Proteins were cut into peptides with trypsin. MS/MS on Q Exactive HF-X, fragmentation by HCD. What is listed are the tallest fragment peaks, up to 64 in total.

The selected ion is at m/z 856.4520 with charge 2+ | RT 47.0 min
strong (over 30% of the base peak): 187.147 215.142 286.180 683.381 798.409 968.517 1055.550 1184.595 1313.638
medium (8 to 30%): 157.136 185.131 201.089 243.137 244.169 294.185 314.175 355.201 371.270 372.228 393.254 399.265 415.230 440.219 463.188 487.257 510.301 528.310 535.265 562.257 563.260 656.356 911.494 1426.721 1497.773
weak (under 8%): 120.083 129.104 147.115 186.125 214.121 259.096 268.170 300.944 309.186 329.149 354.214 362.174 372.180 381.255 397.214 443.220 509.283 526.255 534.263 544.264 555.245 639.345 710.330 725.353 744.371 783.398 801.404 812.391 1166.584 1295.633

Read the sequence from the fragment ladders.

Precursor record: m/z 856.4520 | charge 2+ | neutral mass 1710.889 Da.

y series, C-terminal residue first, counted from water plus a proton (19.018):
y1 147.115: +128.097 = K
y2 244.169: +97.054 = P
y3 372.228: +128.059 = Q
y4 487.257: +115.029 = D
y6 683.381: +196.124 = a gap (could be P + V, in either order)
y7 798.409: +115.028 = D
y8 911.494: +113.085 = L/I
y9 968.517: +57.023 = G
y10 1055.550: +87.033 = S
y11 1184.595: +129.045 = E
y12 1313.638: +129.043 = E
y13 1426.721: +113.083 = L/I
y14 1497.773: +71.052 = A
From the final y ion to the full peptide (MH+): 214.12 = a gap (could be L/I + T, in either order)

b series, read from the N-terminus, beginning at a proton (1.007):
b2 215.142: +214.135 = a gap (could be L/I + T, in either order)
b3 286.180: +71.038 = A
b4 399.265: +113.085 = L/I
b5 528.310: +129.045 = E
b? 801.404: +273.094 = a gap (could be S + W, in either order)

From these steps alone: (214.135 Da)ALEESGLD(196.124 Da)DQPK. L stands for leucine or isoleucine, which have the same mass.

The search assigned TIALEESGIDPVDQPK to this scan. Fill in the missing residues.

The gap of 214.135 is TI, calculated 214.132.
The gap of 196.124 is PV, calculated 196.121.
Total: 1710.868 Da calculated, 1710.889 Da from the precursor.

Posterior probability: 0.99
Fragment assignments:
- y1, 147.115
- y2, 244.169
- y3, 372.228
- y4, 487.257
- y6, 683.381
- y7, 798.409
- y8, 911.494
- y9, 968.517
- y10, 1055.550
- y11, 1184.595
- y12, 1313.638
- y13, 1426.721
- y14, 1497.773
- b2, 215.142
- b3, 286.180
- b4, 399.265
- b5, 528.310
- b8, 801.404
- y1-H2O, 129.104
- y3-NH3, 355.201
- y11-H2O, 1166.584
- y12-H2O, 1295.633
- b3-H2O, 268.170
- b4-H2O, 381.255
- b5-H2O, 510.301
- b6-H2O, 639.345
- b8-H2O, 783.398
- a2, 187.147
- a4, 371.270
- internal IA-CO, 157.136
- internal IA, 185.131
- internal LE, 243.137
- internal EE, 259.096
- internal ALE, 314.175
- internal LEE, 372.180
- internal PVDQ, 440.219
- internal ALEE, 443.220